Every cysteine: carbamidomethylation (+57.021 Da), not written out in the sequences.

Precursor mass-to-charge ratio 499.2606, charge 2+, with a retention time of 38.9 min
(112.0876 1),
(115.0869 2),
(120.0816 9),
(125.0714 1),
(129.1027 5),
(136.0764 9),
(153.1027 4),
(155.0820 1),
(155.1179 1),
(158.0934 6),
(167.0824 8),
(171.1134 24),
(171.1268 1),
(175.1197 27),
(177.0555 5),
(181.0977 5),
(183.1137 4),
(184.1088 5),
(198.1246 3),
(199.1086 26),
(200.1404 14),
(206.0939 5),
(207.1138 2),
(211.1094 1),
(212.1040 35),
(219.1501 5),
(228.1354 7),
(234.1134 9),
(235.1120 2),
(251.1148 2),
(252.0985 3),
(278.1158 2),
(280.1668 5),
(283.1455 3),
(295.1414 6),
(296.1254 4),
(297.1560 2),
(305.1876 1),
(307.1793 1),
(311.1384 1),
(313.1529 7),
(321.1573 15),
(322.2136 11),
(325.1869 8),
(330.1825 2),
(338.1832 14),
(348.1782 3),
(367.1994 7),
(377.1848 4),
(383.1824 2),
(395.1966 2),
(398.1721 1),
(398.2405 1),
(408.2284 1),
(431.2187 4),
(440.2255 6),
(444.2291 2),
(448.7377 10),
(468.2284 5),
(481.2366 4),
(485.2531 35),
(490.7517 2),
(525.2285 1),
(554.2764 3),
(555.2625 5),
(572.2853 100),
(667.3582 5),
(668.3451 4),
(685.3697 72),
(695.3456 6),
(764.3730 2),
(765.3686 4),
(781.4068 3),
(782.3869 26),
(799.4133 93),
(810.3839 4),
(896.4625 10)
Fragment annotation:
- y1 +R, 175.1197
- y2 +Y, 338.1832
- y3 +F, 485.2531
- y4 +S, 572.2853
- y5 +L, 685.3697
- y6 +N, 799.4133
- y7 +P, 896.4625
- y7^2, 448.7377
- b2 +TP, 199.1086
- b3 +N, 313.1529
- y1-17, 158.0934
- y2-17, 321.1573
- y3-17, 468.2284
- y4-18, 554.2764
- y4-17, 555.2625
- y5-18, 667.3582
- y5-17, 668.3451
- y6-18, 781.4068
- y6-17, 782.3869
- y7-17^2, 440.2255
- b2-18, 181.0977
- b3-18, 295.1414
- b3-17, 296.1254
- b4-18, 408.2284
- a2, 171.1134
- parent-17^2, 490.7517
- PN-28 internal, 184.1088
- NL-28 internal, 200.1404
- PN internal, 212.1040
- NL internal, 228.1354
- FY-28 internal, 283.1455
- FY internal, 311.1384
- PNL internal, 325.1869
- SFY internal, 398.1721
- R-17 immonium, 112.0876
- F immonium, 120.0816
- Y immonium, 136.0764
Potential peptides:
* TPNLSFYR 0.99
PTMs: none
Formula: C46H68N12O13
Theoretical neutral mass: 996.5029 Da
Share of listed intensity explained: 82%
Bond coverage: 7 of 7
Organism: Homo sapiens
Observed mass: 996.507 Da

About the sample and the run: The biological source of the sample is Homo sapiens. The experiment used HCD for fragmentation.